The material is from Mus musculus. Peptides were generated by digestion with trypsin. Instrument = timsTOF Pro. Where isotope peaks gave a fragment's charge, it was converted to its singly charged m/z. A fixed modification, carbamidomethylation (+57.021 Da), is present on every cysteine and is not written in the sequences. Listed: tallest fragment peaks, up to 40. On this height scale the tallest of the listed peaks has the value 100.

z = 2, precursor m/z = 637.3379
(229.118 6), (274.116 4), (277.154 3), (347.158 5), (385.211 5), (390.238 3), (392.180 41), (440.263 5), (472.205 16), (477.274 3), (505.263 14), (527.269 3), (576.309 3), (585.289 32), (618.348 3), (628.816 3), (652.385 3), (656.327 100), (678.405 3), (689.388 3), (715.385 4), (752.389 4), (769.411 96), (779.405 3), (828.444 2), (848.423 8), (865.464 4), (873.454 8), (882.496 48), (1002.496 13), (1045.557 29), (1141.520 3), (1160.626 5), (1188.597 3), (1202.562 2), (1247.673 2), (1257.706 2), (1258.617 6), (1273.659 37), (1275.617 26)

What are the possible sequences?
DLYLIAICHR
Estimated confidence: firm

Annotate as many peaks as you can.
y3 at 472.205, y4 at 585.289, y5 at 656.327, y6 at 769.411, y6^2 at 385.211, y7 at 882.496, y8 at 1045.557, b2 at 229.118, b3 at 392.180, b4 at 505.263, b5 at 618.348, b6 at 689.388, y6-NH3 at 752.389, y7-NH3 at 865.464, prec at 1273.659, int. LY at 277.154, int. LYL at 390.238